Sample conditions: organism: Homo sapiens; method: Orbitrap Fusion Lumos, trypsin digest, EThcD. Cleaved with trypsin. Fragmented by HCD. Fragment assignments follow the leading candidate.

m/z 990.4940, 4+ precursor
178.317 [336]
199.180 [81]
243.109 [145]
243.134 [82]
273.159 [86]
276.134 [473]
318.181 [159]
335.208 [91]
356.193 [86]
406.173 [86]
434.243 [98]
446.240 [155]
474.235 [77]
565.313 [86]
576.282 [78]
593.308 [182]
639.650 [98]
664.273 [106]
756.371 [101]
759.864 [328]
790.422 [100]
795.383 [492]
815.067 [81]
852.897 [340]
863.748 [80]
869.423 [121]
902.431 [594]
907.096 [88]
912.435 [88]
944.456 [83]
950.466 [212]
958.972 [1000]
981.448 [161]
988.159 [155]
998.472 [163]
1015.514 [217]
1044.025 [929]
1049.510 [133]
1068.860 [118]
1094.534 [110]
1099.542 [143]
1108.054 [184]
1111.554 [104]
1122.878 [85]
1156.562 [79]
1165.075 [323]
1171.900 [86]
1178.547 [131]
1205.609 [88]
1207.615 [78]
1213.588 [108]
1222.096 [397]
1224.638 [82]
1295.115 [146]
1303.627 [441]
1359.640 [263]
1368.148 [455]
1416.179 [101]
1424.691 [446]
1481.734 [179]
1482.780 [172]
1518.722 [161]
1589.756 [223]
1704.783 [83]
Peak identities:
434.243  y_4
790.422  y_7
1049.510  y_10
1178.547  y_11
1518.722  y_14
759.864  y_14²⁺
1589.756  y_15
795.383  y_15²⁺
1704.783  y_16
852.897  y_16²⁺
902.431  y_17²⁺
958.972  y_18²⁺
639.650  y_18³⁺
1015.514  y_19²⁺
1044.025  y_20²⁺
1108.054  y_21²⁺
1165.075  y_22²⁺
1222.096  y_23²⁺
815.067  y_23³⁺
1303.627  y_24²⁺
869.423  y_24³⁺
1368.148  y_25²⁺
912.435  y_25³⁺
1424.691  y_26²⁺
1122.878  y_31³⁺
1171.900  y_32³⁺
318.181  b_3
446.240  b_4
593.308  b_5
756.371  b_6
998.472  b_9
1111.554  b_10
1224.638  b_11
944.456  y_9-H2O
950.466  y_18-NH3²⁺
1099.542  y_21-NH3²⁺
1156.562  y_22-NH3²⁺
1213.588  y_23-NH3²⁺
1295.115  y_24-NH3²⁺
1359.640  y_25-NH3²⁺
1416.179  y_26-NH3²⁺
576.282  b_5-NH3
981.448  b_9-NH3
1094.534  b_10-NH3
1207.615  b_11-NH3
565.313  a_5
243.109  int. NQ
243.134  int. LE
276.134  int. FQ
356.193  int. GNAL
406.173  int. YGNA
Rank 1: GLFQFYGNALLEYNNQGIIVDAPKDESGDRAEVGMK
Reliability: 90%
Modified residues: none
Matched intensity: 87%
Backbone bonds with an ion: 22 of 35
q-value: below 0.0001